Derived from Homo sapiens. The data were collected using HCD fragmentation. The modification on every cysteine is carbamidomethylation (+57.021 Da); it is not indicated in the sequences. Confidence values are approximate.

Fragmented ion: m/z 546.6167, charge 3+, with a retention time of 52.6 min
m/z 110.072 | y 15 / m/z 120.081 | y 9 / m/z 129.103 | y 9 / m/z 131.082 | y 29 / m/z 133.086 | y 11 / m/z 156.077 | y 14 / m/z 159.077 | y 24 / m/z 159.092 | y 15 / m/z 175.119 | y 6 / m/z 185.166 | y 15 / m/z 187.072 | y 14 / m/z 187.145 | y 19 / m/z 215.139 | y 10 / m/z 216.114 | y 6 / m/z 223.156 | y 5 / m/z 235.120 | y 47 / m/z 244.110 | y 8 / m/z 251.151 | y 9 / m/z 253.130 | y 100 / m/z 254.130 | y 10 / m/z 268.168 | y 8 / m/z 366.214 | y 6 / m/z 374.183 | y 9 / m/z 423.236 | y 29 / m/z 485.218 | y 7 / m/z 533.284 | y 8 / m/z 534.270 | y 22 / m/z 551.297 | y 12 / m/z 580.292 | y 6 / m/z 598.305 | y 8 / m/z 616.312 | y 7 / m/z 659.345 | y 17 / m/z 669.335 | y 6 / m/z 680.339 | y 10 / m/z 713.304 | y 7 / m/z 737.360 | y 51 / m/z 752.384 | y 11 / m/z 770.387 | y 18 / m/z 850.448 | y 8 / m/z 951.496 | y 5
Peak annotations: [(110.072, "imm. H"), (131.082, "a2"), (156.077, "y1"), (159.077, "b2"), (159.092, "imm. W"), (187.072, "int. GE"), (187.145, "int. TL-CO"), (215.139, "int. TL"), (216.114, "int. GW-CO"), (235.120, "y2-H2O"), (244.110, "int. GW"), (253.130, "y2"), (268.168, "int. GLP"), (366.214, "y3"), (423.236, "y4"), (485.218, "b5-H2O"), (534.270, "y5-NH3"), (551.297, "y5"), (598.305, "b6-H2O"), (616.312, "b6"), (669.335, "b7-H2O"), (680.339, "y6"), (737.360, "y7"), (770.387, "b8-H2O"), (850.448, "y8"), (951.496, "y9")]
Top hit: SAGWTLATLGEQGLPH, very high
Modifications: none
Calculated monoisotopic mass: 1636.8209 Da
Explained intensity: 79%
Protein match: Epithelial sodium channel subunit delta (SCNN1D, P51172)
Organism: Homo sapiens